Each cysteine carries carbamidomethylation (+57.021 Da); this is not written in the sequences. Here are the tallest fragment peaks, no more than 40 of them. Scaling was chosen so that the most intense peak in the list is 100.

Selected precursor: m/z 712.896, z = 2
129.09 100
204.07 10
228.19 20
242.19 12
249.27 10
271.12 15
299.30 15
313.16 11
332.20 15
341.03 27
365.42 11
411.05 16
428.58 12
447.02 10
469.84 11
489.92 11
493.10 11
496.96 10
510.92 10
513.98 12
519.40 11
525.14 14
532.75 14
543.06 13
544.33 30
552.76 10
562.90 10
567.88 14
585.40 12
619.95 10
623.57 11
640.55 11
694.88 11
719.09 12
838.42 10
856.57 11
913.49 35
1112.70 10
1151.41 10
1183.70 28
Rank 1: LKAAQGPAGSPDKGK, near certain, 99%
Formula: C61H105N19O20
Share of listed intensity explained: 44%
Backbone bonds with an ion: 8 of 14
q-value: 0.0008
Source protein: SRC kinase signaling inhibitor 1 (Srcin1, Q9QXY2)
Explained peaks: 129.09 is y1-H2O; 204.07 is y2; 242.19 is b2; 313.16 is b3; 332.20 is y3; 489.92 is b11²⁺; 544.33 is y5; 838.42 is y9-H2O; 856.57 is y9; 913.49 is y10; 1112.70 is y12; 1183.70 is y13

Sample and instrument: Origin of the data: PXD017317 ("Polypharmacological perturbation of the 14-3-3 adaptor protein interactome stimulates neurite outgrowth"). The sample was sourced from Rattus norvegicus. Sample details: material: cortical neuron lysate; time: 7 days in vitro; extract: GST-14-3-3 epsilon pull-down. Digestion was done with trypsin. Data acquired on Orbitrap Fusion. MS2 resolution: low (0.5 m/z tolerance).